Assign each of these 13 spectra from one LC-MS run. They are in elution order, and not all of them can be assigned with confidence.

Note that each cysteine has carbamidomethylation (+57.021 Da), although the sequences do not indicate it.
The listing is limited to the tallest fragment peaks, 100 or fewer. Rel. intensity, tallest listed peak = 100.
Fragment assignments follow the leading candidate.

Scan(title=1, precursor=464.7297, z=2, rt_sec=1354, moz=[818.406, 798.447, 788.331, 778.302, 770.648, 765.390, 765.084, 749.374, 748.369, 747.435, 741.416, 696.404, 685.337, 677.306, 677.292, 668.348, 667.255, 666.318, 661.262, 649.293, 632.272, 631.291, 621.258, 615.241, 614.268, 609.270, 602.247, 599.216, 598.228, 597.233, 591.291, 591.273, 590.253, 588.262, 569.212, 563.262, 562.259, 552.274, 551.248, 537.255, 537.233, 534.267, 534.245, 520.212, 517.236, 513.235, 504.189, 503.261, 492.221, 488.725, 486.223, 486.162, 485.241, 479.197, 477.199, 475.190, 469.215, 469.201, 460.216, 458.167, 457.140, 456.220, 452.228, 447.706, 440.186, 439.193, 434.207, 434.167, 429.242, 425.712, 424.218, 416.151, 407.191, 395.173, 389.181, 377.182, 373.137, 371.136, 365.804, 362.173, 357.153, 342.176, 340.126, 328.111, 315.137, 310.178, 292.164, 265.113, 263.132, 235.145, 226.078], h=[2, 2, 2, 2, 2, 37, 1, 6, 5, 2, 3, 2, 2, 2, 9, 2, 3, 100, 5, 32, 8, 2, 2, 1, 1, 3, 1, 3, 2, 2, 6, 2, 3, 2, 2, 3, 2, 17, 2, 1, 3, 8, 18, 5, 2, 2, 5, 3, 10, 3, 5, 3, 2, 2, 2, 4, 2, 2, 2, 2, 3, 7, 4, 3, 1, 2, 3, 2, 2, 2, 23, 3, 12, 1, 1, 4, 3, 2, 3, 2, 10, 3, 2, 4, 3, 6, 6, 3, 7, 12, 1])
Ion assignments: no ion series assigned
First choice: unidentified

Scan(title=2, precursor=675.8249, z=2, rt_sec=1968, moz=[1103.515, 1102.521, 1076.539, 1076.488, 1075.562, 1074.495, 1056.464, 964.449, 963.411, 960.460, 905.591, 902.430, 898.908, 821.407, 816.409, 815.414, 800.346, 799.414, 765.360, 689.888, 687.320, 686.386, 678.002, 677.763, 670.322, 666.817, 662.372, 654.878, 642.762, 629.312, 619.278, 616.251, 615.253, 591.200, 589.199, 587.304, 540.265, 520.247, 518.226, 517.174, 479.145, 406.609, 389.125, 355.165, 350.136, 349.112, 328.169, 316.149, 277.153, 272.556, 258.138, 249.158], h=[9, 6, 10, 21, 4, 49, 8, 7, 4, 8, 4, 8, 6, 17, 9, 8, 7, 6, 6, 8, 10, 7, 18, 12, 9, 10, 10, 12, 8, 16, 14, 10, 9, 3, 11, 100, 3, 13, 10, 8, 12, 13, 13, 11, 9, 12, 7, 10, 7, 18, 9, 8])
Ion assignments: no ion series assigned
First choice: unassigned

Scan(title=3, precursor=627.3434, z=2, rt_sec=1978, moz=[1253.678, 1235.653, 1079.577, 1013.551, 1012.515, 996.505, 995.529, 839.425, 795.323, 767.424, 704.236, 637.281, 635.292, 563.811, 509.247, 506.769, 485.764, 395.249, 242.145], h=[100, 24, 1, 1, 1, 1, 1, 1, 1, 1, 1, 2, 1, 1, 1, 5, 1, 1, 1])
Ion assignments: no ion series assigned
First choice: unassigned

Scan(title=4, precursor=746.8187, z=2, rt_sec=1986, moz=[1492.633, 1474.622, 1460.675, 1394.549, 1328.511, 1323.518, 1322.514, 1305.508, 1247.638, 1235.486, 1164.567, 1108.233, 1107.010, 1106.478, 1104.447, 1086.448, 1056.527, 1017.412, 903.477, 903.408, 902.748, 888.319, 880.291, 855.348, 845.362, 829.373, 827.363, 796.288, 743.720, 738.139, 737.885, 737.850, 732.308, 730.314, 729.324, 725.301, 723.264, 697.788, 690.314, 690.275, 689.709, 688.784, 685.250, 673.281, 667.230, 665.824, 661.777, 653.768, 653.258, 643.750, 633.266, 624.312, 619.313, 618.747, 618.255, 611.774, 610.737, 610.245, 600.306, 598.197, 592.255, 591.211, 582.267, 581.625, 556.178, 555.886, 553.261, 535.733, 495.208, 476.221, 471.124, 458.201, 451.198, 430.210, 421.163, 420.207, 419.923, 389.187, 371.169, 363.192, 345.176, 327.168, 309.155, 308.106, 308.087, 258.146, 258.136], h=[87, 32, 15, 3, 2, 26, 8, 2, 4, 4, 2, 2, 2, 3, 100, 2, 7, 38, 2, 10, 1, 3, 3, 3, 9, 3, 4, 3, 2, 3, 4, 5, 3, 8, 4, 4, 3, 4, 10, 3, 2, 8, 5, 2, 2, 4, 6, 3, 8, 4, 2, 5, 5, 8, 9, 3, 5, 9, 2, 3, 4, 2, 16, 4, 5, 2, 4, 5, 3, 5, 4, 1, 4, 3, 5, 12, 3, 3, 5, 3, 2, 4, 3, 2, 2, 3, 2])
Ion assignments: no ion series assigned
First choice: no peptide assigned

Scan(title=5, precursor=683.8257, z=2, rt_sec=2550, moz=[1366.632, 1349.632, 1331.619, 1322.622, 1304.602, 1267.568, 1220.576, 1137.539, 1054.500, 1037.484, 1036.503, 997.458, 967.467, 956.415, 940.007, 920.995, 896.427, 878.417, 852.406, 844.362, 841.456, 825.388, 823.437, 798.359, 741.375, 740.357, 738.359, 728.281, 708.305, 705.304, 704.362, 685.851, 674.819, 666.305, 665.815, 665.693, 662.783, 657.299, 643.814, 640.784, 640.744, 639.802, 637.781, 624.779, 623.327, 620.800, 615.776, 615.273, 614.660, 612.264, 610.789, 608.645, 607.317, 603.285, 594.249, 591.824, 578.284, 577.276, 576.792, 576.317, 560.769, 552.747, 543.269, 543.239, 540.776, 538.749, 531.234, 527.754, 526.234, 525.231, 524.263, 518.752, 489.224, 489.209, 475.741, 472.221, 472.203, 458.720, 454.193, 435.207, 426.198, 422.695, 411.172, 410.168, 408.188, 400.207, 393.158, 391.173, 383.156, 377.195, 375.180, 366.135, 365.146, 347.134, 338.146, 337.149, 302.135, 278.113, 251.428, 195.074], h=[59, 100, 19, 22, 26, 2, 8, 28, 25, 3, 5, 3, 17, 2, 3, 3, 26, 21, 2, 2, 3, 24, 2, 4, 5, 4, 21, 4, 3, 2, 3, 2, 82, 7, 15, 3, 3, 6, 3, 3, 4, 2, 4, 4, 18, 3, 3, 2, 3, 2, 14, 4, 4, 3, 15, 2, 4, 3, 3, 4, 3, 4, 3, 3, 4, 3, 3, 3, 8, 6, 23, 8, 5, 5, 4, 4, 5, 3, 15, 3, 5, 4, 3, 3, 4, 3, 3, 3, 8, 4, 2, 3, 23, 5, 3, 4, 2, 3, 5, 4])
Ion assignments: no ion series assigned
First choice: no peptide assigned

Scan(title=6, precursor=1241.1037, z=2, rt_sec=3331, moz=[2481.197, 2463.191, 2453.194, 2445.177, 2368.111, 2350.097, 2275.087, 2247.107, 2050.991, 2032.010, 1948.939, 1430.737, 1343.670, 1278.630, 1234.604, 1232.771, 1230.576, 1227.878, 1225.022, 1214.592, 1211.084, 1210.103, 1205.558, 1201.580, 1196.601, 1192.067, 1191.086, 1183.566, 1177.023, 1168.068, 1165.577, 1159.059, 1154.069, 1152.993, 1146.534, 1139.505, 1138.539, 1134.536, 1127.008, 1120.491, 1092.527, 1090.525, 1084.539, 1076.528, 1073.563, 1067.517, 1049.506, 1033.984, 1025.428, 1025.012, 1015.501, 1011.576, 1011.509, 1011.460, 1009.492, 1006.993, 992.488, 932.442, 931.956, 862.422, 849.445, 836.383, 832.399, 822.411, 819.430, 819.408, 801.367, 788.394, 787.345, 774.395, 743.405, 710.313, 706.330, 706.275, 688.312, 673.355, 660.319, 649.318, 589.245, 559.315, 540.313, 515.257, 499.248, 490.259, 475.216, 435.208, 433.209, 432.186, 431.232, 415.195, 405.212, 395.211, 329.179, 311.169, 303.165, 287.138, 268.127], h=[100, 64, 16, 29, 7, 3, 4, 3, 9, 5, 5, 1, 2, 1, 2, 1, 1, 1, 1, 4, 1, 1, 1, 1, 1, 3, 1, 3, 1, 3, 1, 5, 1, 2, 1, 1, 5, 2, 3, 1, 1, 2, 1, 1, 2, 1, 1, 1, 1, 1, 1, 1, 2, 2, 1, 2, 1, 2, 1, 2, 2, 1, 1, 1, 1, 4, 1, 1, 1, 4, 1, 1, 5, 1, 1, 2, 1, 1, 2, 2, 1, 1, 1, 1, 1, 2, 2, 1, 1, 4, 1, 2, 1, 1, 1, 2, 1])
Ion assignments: no ion series assigned
First choice: unassigned

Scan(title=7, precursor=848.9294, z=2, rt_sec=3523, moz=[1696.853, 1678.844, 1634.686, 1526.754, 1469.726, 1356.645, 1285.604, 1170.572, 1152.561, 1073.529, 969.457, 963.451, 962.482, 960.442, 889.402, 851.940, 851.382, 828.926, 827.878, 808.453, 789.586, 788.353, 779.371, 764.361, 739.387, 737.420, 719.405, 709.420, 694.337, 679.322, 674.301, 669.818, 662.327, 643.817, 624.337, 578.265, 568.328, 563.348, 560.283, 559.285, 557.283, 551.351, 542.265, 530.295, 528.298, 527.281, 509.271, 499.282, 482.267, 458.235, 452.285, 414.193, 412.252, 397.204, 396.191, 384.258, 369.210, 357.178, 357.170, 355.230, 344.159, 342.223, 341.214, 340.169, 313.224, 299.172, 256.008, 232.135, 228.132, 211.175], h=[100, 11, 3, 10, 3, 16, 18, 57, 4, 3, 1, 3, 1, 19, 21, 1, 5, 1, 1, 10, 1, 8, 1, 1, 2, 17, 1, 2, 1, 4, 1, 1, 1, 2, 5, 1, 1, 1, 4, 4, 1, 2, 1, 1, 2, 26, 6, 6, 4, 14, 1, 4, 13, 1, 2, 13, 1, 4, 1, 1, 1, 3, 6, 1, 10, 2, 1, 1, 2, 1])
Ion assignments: no ion series assigned
First choice: unknown

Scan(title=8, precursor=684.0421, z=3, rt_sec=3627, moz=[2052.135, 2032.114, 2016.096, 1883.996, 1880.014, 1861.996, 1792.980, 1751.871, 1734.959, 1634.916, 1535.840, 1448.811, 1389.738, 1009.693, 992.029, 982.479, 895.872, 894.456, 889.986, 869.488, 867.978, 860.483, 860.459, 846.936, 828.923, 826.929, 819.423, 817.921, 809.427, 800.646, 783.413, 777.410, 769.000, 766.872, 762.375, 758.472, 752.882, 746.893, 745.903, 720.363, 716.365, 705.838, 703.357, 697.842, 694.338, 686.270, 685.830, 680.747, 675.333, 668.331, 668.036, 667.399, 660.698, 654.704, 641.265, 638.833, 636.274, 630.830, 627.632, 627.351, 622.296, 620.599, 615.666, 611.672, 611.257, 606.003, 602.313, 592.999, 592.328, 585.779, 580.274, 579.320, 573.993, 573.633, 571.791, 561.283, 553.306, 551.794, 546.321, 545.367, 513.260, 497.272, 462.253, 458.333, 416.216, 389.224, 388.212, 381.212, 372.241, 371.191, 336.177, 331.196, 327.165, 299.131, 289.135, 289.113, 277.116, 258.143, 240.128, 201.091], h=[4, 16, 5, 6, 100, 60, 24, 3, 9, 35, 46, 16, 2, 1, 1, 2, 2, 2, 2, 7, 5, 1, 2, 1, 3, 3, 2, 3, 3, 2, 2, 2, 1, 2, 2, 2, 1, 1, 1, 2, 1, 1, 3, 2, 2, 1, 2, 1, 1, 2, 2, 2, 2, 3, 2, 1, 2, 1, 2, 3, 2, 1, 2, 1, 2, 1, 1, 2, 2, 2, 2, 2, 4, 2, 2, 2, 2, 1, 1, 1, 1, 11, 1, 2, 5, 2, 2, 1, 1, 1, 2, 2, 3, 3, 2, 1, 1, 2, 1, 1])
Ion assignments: no ion series assigned
First choice: unassigned

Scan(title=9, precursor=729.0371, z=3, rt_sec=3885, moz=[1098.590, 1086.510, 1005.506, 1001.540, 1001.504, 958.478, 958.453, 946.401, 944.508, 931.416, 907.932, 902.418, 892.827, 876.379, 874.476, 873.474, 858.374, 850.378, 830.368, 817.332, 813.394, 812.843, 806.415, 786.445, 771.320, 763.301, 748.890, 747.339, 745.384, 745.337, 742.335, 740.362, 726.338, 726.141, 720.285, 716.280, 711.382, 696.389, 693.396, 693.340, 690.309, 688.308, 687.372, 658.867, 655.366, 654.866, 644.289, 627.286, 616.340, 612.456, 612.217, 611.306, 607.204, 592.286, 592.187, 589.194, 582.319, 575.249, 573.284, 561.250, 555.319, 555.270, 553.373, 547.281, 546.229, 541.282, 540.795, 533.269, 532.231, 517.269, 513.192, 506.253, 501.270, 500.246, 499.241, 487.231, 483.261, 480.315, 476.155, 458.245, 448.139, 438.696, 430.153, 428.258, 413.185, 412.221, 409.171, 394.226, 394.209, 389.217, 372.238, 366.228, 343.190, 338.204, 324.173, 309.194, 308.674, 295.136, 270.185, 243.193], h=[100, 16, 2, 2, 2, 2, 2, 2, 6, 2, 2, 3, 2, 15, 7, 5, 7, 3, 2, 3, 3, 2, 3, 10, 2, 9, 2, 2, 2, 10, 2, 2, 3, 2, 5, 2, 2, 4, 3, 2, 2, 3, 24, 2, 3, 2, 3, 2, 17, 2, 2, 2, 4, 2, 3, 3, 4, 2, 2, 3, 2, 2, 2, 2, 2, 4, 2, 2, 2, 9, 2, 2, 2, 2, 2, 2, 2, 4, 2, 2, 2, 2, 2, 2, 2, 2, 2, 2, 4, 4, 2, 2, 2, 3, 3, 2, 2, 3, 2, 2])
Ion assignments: no ion series assigned
First choice: no confident match
Seems to contain ions of: GVITDSDGMPLPGASVAVQGGQK, 3+, precursor 728.70. Ions: 389.217: y4, 517.269: y5, 573.284: b6, 616.340: y6, 745.337: b8, 786.445: y8, 873.474: y9, 876.379: b9, 1001.540: y11, 1086.510: b11, 1098.590: y12

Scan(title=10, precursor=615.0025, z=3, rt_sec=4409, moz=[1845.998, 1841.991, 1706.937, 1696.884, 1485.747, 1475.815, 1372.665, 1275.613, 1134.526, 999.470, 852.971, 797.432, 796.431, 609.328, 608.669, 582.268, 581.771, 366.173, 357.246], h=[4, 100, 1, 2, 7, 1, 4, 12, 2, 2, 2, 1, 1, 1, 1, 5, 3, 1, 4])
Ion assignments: no ion series assigned
First choice: unassigned

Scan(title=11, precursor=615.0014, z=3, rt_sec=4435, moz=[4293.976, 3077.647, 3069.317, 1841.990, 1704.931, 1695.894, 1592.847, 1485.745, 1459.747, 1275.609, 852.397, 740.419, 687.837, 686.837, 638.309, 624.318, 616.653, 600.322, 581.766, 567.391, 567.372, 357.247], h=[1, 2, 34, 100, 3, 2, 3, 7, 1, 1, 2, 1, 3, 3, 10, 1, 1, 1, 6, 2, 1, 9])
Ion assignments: no ion series assigned
First choice: unknown
Seems to contain ions of: HLDDRNTFYLPIPLK, 3+, precursor 614.67. Ions: 357.247: y3, 852.397: b7, 1275.609: b10, 1485.745: b12, 1695.894: b14, 1704.931: y14

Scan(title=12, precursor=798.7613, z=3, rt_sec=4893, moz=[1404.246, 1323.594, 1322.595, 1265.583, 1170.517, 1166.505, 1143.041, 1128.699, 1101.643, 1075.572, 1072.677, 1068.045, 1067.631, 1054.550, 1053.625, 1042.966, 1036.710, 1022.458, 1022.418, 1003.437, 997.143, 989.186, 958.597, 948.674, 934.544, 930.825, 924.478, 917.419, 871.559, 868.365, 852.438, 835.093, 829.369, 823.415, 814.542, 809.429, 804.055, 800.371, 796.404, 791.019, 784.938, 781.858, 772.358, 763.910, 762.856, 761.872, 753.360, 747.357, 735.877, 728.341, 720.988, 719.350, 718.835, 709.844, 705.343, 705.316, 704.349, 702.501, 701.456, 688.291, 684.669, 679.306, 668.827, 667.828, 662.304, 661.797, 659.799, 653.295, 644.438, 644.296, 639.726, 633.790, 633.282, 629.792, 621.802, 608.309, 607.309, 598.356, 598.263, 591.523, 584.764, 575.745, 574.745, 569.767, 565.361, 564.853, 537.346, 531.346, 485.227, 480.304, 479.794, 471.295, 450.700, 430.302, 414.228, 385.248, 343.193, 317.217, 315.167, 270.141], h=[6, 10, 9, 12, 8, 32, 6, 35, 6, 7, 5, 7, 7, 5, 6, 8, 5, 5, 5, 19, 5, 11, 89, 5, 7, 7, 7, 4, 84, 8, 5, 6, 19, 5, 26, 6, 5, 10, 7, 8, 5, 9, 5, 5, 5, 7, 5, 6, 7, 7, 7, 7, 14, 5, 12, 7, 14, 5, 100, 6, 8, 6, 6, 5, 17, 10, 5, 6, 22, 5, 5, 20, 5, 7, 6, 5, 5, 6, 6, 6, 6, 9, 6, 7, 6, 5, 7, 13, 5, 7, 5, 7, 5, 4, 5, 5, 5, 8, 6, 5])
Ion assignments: no ion series assigned
First choice: unassigned
Seems to contain ions of: DKPMDELSSYVGISGLGLTLGLK, 3+, precursor 798.42. Ions: 317.217: y3, 430.302: y4, 644.438: y6, 701.456: y7, 814.542: y8, 871.559: y9, 958.597: y10, 1003.437: b9, 1128.699: y12, 1166.505: b10, 1322.595: b12

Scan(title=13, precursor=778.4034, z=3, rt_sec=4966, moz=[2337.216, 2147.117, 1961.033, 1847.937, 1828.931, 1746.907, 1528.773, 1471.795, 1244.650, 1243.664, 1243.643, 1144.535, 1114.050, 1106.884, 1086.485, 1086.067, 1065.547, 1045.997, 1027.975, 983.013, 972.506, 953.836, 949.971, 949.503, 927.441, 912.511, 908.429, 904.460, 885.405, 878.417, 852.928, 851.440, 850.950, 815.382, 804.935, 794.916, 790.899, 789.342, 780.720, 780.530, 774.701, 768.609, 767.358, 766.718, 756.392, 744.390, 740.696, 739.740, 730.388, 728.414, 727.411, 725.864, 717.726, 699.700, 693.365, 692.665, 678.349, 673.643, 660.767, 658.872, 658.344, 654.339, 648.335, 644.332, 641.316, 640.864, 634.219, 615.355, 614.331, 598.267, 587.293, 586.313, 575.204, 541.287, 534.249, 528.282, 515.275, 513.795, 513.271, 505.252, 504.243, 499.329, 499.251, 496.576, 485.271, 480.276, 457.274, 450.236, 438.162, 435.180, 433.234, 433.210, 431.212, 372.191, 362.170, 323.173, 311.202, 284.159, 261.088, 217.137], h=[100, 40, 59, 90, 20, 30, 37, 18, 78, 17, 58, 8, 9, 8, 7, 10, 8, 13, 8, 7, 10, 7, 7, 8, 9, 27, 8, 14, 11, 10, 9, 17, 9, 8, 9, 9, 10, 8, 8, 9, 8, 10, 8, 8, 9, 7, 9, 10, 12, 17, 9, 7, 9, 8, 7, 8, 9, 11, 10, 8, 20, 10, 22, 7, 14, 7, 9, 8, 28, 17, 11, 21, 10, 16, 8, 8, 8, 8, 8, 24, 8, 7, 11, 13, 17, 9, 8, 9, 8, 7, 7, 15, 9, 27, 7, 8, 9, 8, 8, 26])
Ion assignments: no ion series assigned
First choice: no reliable match
Seems to contain ions of: SVGQITAFDVAPAVVM[Oxidation]FLGEHK, 3+, precursor 778.07. Ions: 372.191: b4, 485.271: b5, 730.388: y6, 1243.643: y11, 1847.937: y17, 1961.033: y18

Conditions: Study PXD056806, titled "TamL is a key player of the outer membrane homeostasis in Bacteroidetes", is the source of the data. The sample was obtained from Flavobacterium johnsoniae. Experimental condition: medium: CYE medium. Proteolytic enzyme: trypsin. Tandem mass spectra were obtained on timsTOF Pro.